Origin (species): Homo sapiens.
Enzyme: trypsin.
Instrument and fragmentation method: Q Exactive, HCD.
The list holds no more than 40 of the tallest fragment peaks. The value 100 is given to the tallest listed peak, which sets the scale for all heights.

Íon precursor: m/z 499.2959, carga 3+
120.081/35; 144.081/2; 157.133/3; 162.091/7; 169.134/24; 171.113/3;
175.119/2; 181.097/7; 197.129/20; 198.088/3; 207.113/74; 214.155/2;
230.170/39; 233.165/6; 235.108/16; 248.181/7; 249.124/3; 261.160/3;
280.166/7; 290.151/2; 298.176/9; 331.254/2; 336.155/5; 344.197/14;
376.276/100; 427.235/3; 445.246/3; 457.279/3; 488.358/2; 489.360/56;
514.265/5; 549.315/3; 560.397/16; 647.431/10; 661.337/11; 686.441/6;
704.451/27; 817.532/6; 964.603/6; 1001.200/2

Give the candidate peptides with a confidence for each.
SFTPVFLGSALK(+229.16) (prob. 0.99)

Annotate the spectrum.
{"376.28": "y(1)", "489.36": "y(2)", "560.40": "y(3)", "647.43": "y(4)", "704.45": "y(5)", "817.53": "y(6)", "964.60": "y(7)", "235.11": "b(2)", "336.16": "b(3)", "686.44": "y(5)-H2O", "514.27": "b(5)-H2O", "661.34": "b(6)-H2O", "207.11": "a(2)", "169.13": "int(PV-CO)", "171.11": "int(LG)", "197.13": "int(PV)", "233.17": "int(FL-CO)", "249.12": "int(FT)", "261.16": "int(FL)", "280.17": "int(TPV-H2O)", "298.18": "int(TPV)", "344.20": "int(PVF)", "445.25": "int(FTPV)", "457.28": "int(PVFL)", "120.08": "F immonium", "230.17": "intact tag"}

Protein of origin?
Elongation factor G, mitochondrial (GFM1, Q96RP9), residues 291 to 302.